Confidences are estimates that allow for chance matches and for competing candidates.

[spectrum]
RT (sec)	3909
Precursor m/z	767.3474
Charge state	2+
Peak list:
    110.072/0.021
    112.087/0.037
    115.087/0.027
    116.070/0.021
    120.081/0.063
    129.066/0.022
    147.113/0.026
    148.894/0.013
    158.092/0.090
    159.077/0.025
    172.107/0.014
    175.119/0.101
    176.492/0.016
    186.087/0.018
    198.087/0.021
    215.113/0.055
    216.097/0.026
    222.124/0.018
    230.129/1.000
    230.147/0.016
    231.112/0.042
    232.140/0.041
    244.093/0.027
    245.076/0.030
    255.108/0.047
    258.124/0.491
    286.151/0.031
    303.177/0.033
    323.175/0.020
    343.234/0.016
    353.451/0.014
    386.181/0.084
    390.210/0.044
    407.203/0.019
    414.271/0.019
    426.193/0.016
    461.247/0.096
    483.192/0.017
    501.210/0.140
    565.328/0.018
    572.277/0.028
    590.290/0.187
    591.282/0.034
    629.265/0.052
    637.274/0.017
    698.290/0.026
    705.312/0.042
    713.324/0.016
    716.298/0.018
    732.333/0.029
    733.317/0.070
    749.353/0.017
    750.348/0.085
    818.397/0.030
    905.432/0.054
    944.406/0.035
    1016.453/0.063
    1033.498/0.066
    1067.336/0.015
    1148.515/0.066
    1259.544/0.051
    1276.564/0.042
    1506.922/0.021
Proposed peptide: no reliable match
Measured neutral mass: 1532.680 Da

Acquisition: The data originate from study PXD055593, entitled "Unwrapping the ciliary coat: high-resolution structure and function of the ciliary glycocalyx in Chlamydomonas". Organism of origin: Chlamydomonas reinhardtii. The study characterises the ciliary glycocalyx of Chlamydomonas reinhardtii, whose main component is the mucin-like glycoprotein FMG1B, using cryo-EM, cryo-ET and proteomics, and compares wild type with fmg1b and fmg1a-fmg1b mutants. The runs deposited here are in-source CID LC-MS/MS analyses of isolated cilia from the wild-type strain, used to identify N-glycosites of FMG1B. Sample details: strain: M32; genotype: wild type; material: isolated cilia. Protein cleavage by trypsin. Fragmentation by HCD; spectra measured on Q Exactive HF.